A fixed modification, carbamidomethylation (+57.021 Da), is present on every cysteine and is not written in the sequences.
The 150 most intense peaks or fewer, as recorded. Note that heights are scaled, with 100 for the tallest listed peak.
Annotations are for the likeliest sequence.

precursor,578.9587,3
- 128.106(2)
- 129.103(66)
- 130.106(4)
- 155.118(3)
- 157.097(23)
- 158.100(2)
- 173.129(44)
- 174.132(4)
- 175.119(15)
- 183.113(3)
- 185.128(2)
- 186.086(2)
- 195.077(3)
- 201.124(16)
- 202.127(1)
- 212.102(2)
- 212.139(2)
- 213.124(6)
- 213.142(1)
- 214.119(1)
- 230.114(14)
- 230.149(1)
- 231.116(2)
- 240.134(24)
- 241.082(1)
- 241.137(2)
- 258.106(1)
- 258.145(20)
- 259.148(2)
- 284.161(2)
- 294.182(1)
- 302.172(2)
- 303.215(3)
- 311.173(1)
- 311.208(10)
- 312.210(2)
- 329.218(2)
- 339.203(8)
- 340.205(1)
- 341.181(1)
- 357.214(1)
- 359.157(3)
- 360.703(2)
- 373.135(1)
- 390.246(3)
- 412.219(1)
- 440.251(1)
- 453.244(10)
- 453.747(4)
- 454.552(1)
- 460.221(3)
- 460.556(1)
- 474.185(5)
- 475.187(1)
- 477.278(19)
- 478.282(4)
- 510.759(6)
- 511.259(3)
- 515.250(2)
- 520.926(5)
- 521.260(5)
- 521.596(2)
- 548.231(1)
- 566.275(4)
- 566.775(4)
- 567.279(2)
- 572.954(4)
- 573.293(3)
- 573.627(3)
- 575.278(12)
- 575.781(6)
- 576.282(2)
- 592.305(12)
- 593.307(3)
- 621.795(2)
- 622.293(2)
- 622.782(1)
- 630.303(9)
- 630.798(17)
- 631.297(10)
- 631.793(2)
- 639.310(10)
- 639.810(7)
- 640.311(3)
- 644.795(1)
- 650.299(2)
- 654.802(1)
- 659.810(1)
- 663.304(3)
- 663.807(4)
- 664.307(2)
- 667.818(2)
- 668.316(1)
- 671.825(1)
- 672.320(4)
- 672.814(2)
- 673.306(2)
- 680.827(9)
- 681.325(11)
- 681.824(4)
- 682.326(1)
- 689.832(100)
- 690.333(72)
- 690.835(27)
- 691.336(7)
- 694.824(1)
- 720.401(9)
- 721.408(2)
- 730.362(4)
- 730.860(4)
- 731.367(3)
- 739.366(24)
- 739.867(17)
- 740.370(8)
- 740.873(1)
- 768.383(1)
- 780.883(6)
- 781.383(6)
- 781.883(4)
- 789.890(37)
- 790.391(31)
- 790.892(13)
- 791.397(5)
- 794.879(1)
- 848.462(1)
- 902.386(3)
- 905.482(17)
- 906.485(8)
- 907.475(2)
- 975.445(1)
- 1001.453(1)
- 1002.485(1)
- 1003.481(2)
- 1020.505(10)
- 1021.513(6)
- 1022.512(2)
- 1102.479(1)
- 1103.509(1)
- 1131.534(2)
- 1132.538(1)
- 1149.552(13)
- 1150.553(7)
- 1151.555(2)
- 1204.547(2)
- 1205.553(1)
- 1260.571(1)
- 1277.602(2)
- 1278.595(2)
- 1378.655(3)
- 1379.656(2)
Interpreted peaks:
129.10 a2
130.11 a2 M+1
157.10 b2
158.10 b2 M+1
173.13 internal VT-CO
174.13 internal VT-CO M+1
175.12 y1
183.11 internal VT-H2O
186.09 internal GQ
201.12 internal VT
202.13 internal VT M+1
212.10 internal TQ-H2O
230.11 internal TQ
230.15 a3
231.12 internal TQ M+1
240.13 b3-H2O
241.14 b3-H2O M+1
258.15 b3
259.15 b3 M+1
284.16 internal TVT-H2O
302.17 internal TVT
303.22 y2
329.22 a4
339.20 b4-H2O
340.21 b4-H2O M+1
357.21 b4
359.16 internal TQE
360.70 y6++
373.14 internal QED
390.25 y3
440.25 b5-H2O
453.24 y8++
453.75 y8++ M+1
474.19 internal TQED
475.19 internal TQED M+1
477.28 y4
478.28 y4 M+1
510.76 y9++
511.26 y9++ M+1
566.28 y10-H2O++
566.78 y10-H2O++ M+1
567.28 y10-H2O++ M+2
572.95 p-H2O+++
573.29 p-H2O+++ M+1
573.63 p-H2O+++ M+2
575.28 y10++
575.78 y10++ M+1
576.28 y10++ M+2
592.31 y5
593.31 y5 M+1
630.30 y11-H2O++
630.80 y11-NH3++
631.30 y11-NH3++ M+1
631.79 y11-NH3++ M+2
639.31 y11++
639.81 y11++ M+1
640.31 y11++ M+2
680.83 y12-H2O++
681.33 y12-NH3++
681.82 y12-NH3++ M+1
682.33 y12-NH3++ M+2
689.83 y12++
690.33 y12++ M+1
690.84 y12++ M+2
691.34 y12++ M+3
720.40 y6
721.41 y6 M+1
730.36 y13-H2O++
730.86 y13-NH3++
731.37 y13-NH3++ M+1
739.37 y13++
739.87 y13++ M+1
740.37 y13++ M+2
740.87 y13++ M+3
780.88 b15++
781.38 y14-NH3++
781.88 y14-NH3++ M+1
789.89 y14++
790.39 y14++ M+1
790.89 y14++ M+2
791.40 y14++ M+3
848.46 y7
905.48 y8
906.49 y8 M+1
1003.48 y9-NH3
1020.51 y9
1021.51 y9 M+1
1022.51 y9 M+2
1131.53 y10-H2O
1132.54 y10-H2O M+1
1149.55 y10
1150.55 y10 M+1
1151.56 y10 M+2
1277.60 y11
1278.60 y11 M+1
1378.66 y12
1379.66 y12 M+1
Proposed peptide: GVTVTQEDGQKDSSKR, probability 0.99
Formula: C69H119N23O29; Source protein: Isoform 3 of Nonsense-mediated mRNA decay factor SMG7 (Smg7, Q5RJH6-3); Position in protein: 573-588; Measured neutral mass: 1733.854 Da

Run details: The sample is from Mus musculus. Digest: trypsin. Fragment spectra were generated by HCD and measured on LTQ Orbitrap Elite.